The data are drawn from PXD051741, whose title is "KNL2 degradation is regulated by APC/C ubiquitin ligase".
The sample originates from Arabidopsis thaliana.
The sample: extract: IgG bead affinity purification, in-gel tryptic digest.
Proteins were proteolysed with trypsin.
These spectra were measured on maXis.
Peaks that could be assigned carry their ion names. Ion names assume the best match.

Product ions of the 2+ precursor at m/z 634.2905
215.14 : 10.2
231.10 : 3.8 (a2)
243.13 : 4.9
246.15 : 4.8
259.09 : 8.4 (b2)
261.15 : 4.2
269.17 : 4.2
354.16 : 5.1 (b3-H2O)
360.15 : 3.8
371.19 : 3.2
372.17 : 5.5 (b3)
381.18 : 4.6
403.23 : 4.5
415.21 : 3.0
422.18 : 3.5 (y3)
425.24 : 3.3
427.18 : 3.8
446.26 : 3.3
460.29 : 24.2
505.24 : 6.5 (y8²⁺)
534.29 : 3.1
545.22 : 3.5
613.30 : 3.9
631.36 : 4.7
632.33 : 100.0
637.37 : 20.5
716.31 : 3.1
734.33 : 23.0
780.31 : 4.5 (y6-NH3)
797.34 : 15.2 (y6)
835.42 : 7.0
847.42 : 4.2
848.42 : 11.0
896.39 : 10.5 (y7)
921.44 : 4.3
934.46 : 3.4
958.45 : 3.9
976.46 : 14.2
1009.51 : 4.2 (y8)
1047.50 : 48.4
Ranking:
  EELVNNFC(cam)SR: fairly high
Formula: C52H82N16O19S
Mass error: +0.1 ppm
Intensity explained: 17%
Bond coverage: 4 of 9
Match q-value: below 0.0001
Residues whose order the peaks leave open: N5-F7, C8-R10